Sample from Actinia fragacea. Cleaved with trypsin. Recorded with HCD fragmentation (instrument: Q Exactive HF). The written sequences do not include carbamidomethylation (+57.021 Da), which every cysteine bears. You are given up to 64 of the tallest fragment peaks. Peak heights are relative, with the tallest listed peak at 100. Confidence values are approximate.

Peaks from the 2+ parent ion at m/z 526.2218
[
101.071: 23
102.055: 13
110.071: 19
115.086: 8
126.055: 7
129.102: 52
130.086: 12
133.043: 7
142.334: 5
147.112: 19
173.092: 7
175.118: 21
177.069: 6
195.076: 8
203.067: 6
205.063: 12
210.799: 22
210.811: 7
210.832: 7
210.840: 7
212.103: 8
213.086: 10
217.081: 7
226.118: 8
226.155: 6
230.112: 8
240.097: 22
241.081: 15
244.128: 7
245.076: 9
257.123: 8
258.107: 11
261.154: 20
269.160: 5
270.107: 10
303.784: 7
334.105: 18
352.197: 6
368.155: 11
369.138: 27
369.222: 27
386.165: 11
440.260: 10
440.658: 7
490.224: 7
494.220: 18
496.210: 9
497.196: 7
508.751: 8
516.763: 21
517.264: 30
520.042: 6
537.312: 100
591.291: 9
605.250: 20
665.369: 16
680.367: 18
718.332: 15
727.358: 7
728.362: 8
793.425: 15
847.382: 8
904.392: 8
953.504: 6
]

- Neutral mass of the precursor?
  Take the m/z, subtract 1.00728, multiply what remains by 2, and you get 1050.429 Da.

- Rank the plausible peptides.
  M(ox)GEIDNDNK
Reliability: confident

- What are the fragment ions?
  102.055 [imm E], 129.102 [y1-H2O], 130.086 [y1-NH3], 147.112 [y1], 177.069 [a2], 205.063 [b2], 244.128 [y2-NH3], 261.154 [y2], 270.107 [b3-CH4SO], 334.105 [b3], 490.224 [y4], 494.220 [p-CH4SO²⁺], 605.250 [y5], 718.332 [y6], 847.382 [y7], 904.392 [y8]
Likely co-fragmented peptide: QEQQPAPPR (2+, m/z 525.77): 175.118 [y1], 258.107 [b2], 369.222 [y3], 386.165 [b3], 440.260 [y4], 537.312 [y5], 665.369 [y6], 793.425 [y7]